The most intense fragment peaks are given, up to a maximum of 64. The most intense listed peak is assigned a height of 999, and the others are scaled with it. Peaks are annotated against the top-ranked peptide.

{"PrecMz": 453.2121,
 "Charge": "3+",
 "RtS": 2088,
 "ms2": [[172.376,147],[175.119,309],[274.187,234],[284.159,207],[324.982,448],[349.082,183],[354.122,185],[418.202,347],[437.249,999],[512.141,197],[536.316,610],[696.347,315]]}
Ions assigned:
- 175.12: y1 +R
- 274.19: y2 +V
- 437.25: y3 +Y
- 536.32: y4 +V
- 696.35: y5 +C(+57.02)
- 284.16: b3-H2O
Shortlist:
#1 TTVAC(+57.02)EC(+57.02)VYVR (prob. 99%)
Monoisotopic mass: 1356.6166 Da
Error: -1.6 ppm
Matched intensity: 64%
Bond coverage: 5 of 10
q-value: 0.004

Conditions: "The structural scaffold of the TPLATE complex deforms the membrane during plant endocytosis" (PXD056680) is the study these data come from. The specimen is from Arabidopsis thaliana. Protease used: trypsin.